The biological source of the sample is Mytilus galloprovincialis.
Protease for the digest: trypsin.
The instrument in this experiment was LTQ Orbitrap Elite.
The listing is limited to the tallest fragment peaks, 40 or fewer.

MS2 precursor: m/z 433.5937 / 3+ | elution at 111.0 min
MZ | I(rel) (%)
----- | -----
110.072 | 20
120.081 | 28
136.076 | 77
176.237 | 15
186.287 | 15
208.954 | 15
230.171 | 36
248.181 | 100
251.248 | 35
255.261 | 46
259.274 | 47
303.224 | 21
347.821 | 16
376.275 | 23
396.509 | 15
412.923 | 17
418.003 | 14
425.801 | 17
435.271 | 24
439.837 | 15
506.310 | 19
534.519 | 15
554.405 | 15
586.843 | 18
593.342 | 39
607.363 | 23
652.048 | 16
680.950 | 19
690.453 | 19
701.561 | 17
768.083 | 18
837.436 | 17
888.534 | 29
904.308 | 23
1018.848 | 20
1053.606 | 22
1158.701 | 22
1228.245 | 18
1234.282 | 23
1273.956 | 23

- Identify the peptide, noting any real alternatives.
  1) [+229.1629]-YLTVSALFR: very likely

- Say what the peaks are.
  {"imm F": 120.081, "imm Y": 136.076, "intact tag": 230.171, "y3+": 435.271, "b2+": 506.310, "y5+": 593.342, "b3+": 607.363, "y8-H2O+": 888.534}

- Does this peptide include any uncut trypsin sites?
  None.

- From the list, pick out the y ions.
  y3 and y5.

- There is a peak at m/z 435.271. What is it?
  Peak at m/z 435.271, assigned y3+: the last 3 residues (LFR), charge 1+.

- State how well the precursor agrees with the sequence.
  Compared with the calculated m/z (433.5938), the error amounts to -0.3 ppm.